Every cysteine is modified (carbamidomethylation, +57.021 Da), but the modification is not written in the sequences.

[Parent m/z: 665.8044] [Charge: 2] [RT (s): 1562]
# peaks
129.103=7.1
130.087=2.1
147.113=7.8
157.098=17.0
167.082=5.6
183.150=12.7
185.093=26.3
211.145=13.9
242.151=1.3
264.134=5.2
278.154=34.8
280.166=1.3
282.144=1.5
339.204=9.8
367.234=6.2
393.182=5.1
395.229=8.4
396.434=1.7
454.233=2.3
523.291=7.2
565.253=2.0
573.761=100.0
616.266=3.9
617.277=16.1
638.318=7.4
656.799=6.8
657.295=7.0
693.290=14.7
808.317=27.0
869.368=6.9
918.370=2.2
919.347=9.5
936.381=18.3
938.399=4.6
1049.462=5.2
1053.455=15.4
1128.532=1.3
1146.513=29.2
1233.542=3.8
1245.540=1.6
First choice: PSPIQDGNEDMK [99%]
Mods: none
Formula: C54H87N15O22S
Mass error: +5.4 ppm
Matched intensity: 95%
Backbone bonds with an ion: 9 of 11
Source protein: Calcium/calmodulin-dependent protein kinase type IV (CAMK4, Q16566)
Position in protein: 359-370
Species: Homo sapiens
Residues the ladder does not order: G7-E9
Annotated peaks: [(147.113, "y1"), (278.154, "y2"), (393.182, "y3"), (693.290, "y6"), (808.317, "y7"), (936.381, "y8"), (1049.462, "y9"), (1146.513, "y10"), (573.761, "y10++"), (1233.542, "y11"), (617.277, "y11++"), (185.093, "b2"), (282.144, "b3"), (395.229, "b4"), (523.291, "b5"), (638.318, "b6"), (1053.455, "b10"), (129.103, "y1-H2O"), (130.087, "y1-NH3"), (918.370, "y8-H2O"), (919.347, "y8-NH3"), (565.253, "y10-NH3++"), (167.082, "b2-H2O"), (264.134, "b3-H2O"), (157.098, "a2"), (367.234, "a4"), (656.799, "precursor-H2O++"), (657.295, "precursor-NH3++"), (183.150, "int(PI-CO)"), (211.145, "int(PI)"), (242.151, "int(IQ)"), (339.204, "int(PIQ)"), (454.233, "int(PIQD)")]

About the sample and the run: Sampled organism(s): Homo sapiens. Fragmentation technique: HCD.